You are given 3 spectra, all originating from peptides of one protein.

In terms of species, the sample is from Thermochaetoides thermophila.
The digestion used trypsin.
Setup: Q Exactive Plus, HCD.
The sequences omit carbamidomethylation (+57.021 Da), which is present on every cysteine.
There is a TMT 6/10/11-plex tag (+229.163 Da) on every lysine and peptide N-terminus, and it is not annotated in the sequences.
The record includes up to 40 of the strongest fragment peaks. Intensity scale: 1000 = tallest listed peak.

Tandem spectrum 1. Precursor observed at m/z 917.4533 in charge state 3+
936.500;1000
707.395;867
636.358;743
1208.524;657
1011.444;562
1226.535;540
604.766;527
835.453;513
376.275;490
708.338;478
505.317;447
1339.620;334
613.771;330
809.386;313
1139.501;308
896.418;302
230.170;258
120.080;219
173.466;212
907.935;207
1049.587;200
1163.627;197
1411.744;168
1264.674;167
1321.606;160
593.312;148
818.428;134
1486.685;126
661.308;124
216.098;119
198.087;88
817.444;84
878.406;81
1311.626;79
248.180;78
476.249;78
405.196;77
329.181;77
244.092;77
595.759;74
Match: DTFDTSDQSIFTNLTQAMEK
P(correct): 0.99
Assigned peaks:
  120.08 imm. F
  198.09 internal QS-H2O
  216.10 internal QS
  230.17 cleaved tag
  244.09 internal DQ
  329.18 internal QSI
  376.28 y(1)
  476.25 internal QSIF
  505.32 y(2)
  593.31 b(3)
  636.36 y(3)
  707.40 y(4)
  708.34 b(4)
  809.39 b(5)
  817.44 y(5)-H2O
  818.43 y(5)-NH3
  835.45 y(5)
  878.41 b(6)-H2O
  896.42 b(6)
  936.50 y(6)
  1011.44 b(7)
  1049.59 y(7)
  1139.50 b(8)
  1163.63 y(8)
  1208.52 b(9)-H2O
  1226.54 b(9)
  1264.67 y(9)
  1311.63 a(10)
  1321.61 b(10)-H2O
  1339.62 b(10)
  1411.74 y(10)
  1486.69 b(11)

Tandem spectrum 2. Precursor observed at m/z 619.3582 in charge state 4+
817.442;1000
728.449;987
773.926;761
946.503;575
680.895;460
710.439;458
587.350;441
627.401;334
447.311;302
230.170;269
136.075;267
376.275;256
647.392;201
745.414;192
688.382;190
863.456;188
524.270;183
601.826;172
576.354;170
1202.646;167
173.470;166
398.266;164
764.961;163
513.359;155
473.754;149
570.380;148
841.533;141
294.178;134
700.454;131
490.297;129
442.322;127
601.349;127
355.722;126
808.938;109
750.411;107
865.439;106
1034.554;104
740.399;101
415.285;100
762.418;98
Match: VLAGGTLSGEGKPSDAEAK
P(correct): 0.99
Assigned peaks:
  230.17 cleaved tag
  376.28 y(1)
  415.29 internal GK
  442.32 b(2)
  447.31 y(2)
  473.75 y(7)^2
  513.36 b(3)
  570.38 b(4)
  576.35 y(3)
  601.35 internal GEGK
  627.40 b(5)
  647.39 y(4)
  680.90 y(9)^2
  700.45 a(6)
  710.44 b(6)-H2O
  728.45 b(6)
  745.41 y(10)^2
  762.42 y(5)
  764.96 b(12)^2
  773.93 y(11)^2
  817.44 y(12)^2
  841.53 b(7)
  946.50 y(7)

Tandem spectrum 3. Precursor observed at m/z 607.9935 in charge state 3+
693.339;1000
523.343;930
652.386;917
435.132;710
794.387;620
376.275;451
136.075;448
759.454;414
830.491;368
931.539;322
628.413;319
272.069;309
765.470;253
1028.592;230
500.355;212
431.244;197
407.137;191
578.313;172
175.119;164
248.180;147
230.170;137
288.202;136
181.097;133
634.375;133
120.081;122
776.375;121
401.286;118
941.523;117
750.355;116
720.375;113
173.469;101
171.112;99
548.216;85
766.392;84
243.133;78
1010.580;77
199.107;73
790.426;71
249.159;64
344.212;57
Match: NSFDTPTAMQVILR
P(correct): 0.99
Assigned peaks:
  120.08 imm. F
  171.11 internal TP-CO
  175.12 y(1)
  181.10 internal TP-H2O
  199.11 internal TP
  230.17 cleaved tag
  288.20 y(2)
  344.21 b(1)
  401.29 y(3)
  431.24 b(2)
  500.36 y(4)
  578.31 b(3)
  628.41 y(5)
  693.34 b(4)
  759.45 y(6)
  766.39 a(5)
  776.38 b(5)-H2O
  794.39 b(5)
  830.49 y(7)
  931.54 y(8)
  1010.58 y(9)-H2O
  1028.59 y(9)

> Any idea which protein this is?
cysteine--tRNA ligase (CTHT_0064250, G0SEM2, Chaetomium thermophilum).

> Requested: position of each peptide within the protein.
VLAGGTLSGEGKPSDAEAK (247-265), DTFDTSDQSIFTNLTQAMEK (303-322), NSFDTPTAMQVILR (612-625).

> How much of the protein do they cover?
53 of its 907 residues (6%).